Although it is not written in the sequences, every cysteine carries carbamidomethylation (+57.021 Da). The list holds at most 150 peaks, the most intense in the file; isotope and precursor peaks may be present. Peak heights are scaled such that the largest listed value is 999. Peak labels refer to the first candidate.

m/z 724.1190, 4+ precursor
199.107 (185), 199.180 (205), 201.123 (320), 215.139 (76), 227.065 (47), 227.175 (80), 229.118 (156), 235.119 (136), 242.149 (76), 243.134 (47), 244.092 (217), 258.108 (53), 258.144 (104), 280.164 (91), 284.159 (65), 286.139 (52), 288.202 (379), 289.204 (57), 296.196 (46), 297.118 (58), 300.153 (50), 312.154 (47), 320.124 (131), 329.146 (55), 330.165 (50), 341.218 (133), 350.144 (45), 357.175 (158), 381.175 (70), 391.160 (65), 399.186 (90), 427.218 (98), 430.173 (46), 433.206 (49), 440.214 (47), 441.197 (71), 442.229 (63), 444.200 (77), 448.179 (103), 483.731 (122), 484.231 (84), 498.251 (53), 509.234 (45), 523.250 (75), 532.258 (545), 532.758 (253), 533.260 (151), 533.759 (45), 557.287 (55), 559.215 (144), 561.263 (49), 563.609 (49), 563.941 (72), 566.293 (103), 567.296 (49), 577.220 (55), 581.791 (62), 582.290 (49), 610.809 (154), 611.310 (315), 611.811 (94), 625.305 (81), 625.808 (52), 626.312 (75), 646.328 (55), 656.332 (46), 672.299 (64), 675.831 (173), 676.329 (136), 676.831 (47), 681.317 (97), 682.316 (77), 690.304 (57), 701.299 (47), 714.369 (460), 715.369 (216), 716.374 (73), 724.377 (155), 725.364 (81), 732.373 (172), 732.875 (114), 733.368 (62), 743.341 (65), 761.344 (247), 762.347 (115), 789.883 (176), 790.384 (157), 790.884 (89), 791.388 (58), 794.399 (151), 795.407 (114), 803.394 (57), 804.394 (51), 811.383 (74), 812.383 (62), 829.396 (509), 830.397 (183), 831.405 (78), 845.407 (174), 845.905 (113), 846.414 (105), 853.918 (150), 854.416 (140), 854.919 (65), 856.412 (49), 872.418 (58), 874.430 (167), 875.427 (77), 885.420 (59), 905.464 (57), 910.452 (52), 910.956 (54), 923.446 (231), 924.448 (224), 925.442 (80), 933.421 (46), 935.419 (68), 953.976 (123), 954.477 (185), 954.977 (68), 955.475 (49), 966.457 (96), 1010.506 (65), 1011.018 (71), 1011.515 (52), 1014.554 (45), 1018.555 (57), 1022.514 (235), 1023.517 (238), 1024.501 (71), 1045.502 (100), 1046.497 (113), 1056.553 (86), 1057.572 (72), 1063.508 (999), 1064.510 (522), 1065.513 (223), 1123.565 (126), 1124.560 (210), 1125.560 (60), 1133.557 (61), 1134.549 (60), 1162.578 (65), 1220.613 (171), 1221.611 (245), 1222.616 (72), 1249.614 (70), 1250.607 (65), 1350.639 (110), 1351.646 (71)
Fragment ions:
341.22  y3
714.37  y6
829.40  y7
966.46  y8
483.73  y8 2+
1063.51  y9
532.26  y9 2+
1162.58  y10
581.79  y10 2+
1249.61  y11
625.31  y11 2+
1350.64  y12
675.83  y12 2+
732.37  y13 2+
789.88  y14 2+
853.92  y15 2+
910.45  y16 2+
953.98  y17 2+
1010.51  y18 2+
1124.56  y20 2+
442.23  b5
761.34  b8
874.43  b9
845.41  y15-NH3 2+
743.34  b8-H2O
856.41  b9-H2O
199.18  internal-II-CO
201.12  internal-IS
215.14  internal-IT
227.18  internal-II
229.12  internal-DI
235.12  internal-PH
242.15  internal-IQ
243.13  internal-IE
244.09  internal-QD
258.11  internal-EGA
284.16  internal-SVP
300.15  internal-IEG
312.15  internal-DIT-H2O
320.12  internal-GFD
330.17  internal-DIT
350.14  internal-PHN(deam)
357.18  internal-IQD
391.16  internal-AGFD
433.21  internal-GFDI
484.23  y8 2+ 13C
532.76  y9 2+ 13C
533.26  y9 2+ 13C2
533.76  y9 2+ 13C3
582.29  y10 2+ 13C
625.81  y11 2+ 13C
626.31  y11 2+ 13C2
676.33  y12 2+ 13C
676.83  y12 2+ 13C2
715.37  y6 13C
716.37  y6 13C2
732.88  y13 2+ 13C
762.35  b8 13C
790.38  y14 2+ 13C
790.88  y14 2+ 13C2
791.39  y14 2+ 13C3
830.40  y7 13C
831.41  y7 13C2
845.91  y15-NH3 2+ 13C
846.41  y15-NH3 2+ 13C2
854.42  y15 2+ 13C
854.92  y15 2+ 13C2
875.43  b9 13C
910.96  y16 2+ 13C
954.48  y17 2+ 13C
954.98  y17 2+ 13C2
955.48  y17 2+ 13C3
1064.51  y9 13C
1065.51  y9 13C2
1250.61  y11 13C
1351.65  y12 13C
Candidate sequences:
- AIEGAGFDIISIQDITSVPHN(deam)GCRPPK [99%]
Elemental formula: C126H201N35O41S
Theoretical neutral mass: 2892.4440 Da
Precursor error: +1.0 ppm
Matched intensity: 61%
Cleavages seen: 17 of 26
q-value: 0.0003
From protein: Small ribosomal subunit protein uS11c (rps11, A0T0J9)
Location: 100-126
Order taken from the database: A1-A5, G6-F7, G22-R24, P25-K27

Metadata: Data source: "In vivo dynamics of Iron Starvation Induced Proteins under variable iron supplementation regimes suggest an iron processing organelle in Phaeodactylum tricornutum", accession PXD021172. Derived from Phaeodactylum tricornutum. Recorded for this sample: material: cells. Peptides were generated by digestion with trypsin. Source instrument: Q Exactive Plus.